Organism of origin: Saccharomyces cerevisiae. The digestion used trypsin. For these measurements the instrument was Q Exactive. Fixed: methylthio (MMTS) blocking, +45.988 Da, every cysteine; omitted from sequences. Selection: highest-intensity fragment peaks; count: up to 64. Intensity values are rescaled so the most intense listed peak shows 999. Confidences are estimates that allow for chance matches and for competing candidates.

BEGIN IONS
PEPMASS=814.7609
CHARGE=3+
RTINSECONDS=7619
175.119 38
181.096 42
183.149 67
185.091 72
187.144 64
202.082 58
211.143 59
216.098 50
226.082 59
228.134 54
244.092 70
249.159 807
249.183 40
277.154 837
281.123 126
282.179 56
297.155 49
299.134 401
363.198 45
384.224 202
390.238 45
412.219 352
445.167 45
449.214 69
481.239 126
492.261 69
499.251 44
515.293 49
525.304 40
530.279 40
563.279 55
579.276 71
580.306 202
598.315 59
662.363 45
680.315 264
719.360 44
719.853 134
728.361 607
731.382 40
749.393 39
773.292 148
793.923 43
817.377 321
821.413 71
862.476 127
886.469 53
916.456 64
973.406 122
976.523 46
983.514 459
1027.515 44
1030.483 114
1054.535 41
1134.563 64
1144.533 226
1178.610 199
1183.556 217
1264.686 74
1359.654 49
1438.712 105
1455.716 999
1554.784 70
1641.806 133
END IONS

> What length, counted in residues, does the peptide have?
Length: 22 residues.

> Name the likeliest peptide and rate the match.
1) YLLPSNISVPTINNVHTSESTR	99%

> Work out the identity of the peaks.
m/z 1455.716: y13
m/z 277.154: b2
m/z 249.159: a2
m/z 728.361: y13^2
m/z 299.134: PSN internal
m/z 412.219: LPSN internal
m/z 817.377: y7
m/z 680.315: y6
m/z 1144.533: y10
m/z 719.853: y13-NH3^2
m/z 1641.806: y15
m/z 281.123: PSN-H2O internal
m/z 1030.483: y9
m/z 185.091: PS internal
m/z 821.413: y15^2
m/z 579.276: y5
m/z 1554.784: y14
m/z 183.149: LP-CO internal
m/z 211.143: LP internal
m/z 598.315: PSNISV internal
m/z 202.082: SN internal
m/z 228.134: NI internal
m/z 390.238: b3
m/z 363.198: y3
m/z 499.251: PSNIS internal
m/z 719.360: y13-H2O^2
m/z 175.119: y1

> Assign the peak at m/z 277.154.
mz=277.154; ion=b2; description=the first 2 residues (YL), charge 1+

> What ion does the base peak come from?
The peak at m/z 1455.716 belongs to y13, i.e. the last 13 residues (PTINNVHTSESTR), charge 1+.

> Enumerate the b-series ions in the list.
b2 and b3.